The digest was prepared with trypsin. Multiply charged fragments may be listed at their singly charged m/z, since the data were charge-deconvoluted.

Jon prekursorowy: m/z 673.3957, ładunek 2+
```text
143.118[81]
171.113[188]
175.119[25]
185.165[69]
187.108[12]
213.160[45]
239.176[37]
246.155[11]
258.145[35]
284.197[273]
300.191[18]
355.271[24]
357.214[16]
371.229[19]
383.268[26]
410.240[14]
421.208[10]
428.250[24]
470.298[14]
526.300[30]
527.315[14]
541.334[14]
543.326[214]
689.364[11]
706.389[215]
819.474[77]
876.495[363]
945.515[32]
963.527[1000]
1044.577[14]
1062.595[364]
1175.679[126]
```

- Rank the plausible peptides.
  AVLVSGLYPSIAR
Certainty: 0.99
Other candidates: none

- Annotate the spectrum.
  175.119 -> y1; 246.155 -> y2; 543.326 -> y5; 706.389 -> y6; 819.474 -> y7; 410.240 -> y7^2+; 876.495 -> y8; 963.527 -> y9; 1062.595 -> y10; 1175.679 -> y11; 171.113 -> b2; 284.197 -> b3; 383.268 -> b4; 470.298 -> b5; 527.315 -> b6; 526.300 -> y5-NH3; 689.364 -> y6-NH3; 945.515 -> y9-H2O; 1044.577 -> y10-H2O; 143.118 -> a2; 355.271 -> a4; 185.165 -> internal VL-CO; 187.108 -> internal VS; 213.160 -> internal VL; 258.145 -> internal SGL; 300.191 -> internal LVS; 357.214 -> internal LVSG; 421.208 -> internal SGLY

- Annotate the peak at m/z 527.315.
  The peak at m/z 527.315 is b6: the first 6 residues (AVLVSG), charge 1+.

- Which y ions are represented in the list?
  y1, y2, y5, y6, y7, y8, y9, y10 and y11.